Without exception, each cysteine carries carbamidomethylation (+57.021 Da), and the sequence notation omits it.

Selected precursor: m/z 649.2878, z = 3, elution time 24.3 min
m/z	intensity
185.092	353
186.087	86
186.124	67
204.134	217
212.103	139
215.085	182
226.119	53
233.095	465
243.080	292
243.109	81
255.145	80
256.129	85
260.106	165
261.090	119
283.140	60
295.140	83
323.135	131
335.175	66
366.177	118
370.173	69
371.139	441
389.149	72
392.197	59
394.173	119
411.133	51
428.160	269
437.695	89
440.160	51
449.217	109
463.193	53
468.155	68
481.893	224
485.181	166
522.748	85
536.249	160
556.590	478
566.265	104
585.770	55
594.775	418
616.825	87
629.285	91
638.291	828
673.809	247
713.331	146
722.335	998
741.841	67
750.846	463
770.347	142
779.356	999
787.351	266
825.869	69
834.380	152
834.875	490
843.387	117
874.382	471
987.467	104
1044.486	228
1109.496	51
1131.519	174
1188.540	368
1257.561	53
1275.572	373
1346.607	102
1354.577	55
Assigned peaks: y2 +GK (204.134), y3 +M (335.175), y4 +G (392.197), y5 +G (449.217), y6 +S (536.249), y8 +HN (787.351), y9 +S (874.382), y9 2+ (437.695), y10 +L (987.467), y11 +G (1044.486), y11 2+ (522.748), y12 +S (1131.519), y12 2+ (566.265), y13 +G (1188.540), y13 2+ (594.775), y14 +S (1275.572), y14 2+ (638.291), y15 +A (1346.607), y15 2+ (673.809), y16 2+ +P (722.335), y17 2+ +G (750.846), y18 2+ +G (779.356), y19 2+ +Q (843.387), b2 +EM (261.090), b3 +Q (389.149), y2-H2O (186.124), y13-H2O 2+ (585.770), y14-H2O (1257.561), y14-H2O 2+ (629.285), y16-H2O 2+ (713.331), y17-H2O 2+ (741.841), y18-H2O 2+ (770.347), y19-H2O 2+ (834.380), y19-NH3 2+ (834.875), b2-H2O (243.080), b3-H2O (371.139), b4-H2O (428.160), b5-H2O (485.181), a2 (233.095), int. QG (186.087), int. GGP (212.103), int. GPA (226.119), int. QGG (243.109), int. PAS (256.129), int. MQ (260.106), int. GGPA (283.140)
Sequence: EMQGGPASGSGLSHNSGGMGK, probability 99%
Molecular formula: C76H124N26O30S2 | Monoisotopic mass: 1944.8418 Da | Cleavages seen: 17 of 20 | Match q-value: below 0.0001 | Residues whose order the peaks leave open: E1-M2, H14-N15, G20-K21

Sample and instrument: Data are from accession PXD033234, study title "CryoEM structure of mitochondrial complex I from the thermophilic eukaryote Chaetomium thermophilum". The sample derives from Thermochaetoides thermophila. Experimental condition: material: purified mitochondrial complex I. The digestion used trypsin. MS/MS on Orbitrap Fusion Lumos, fragmentation by HCD.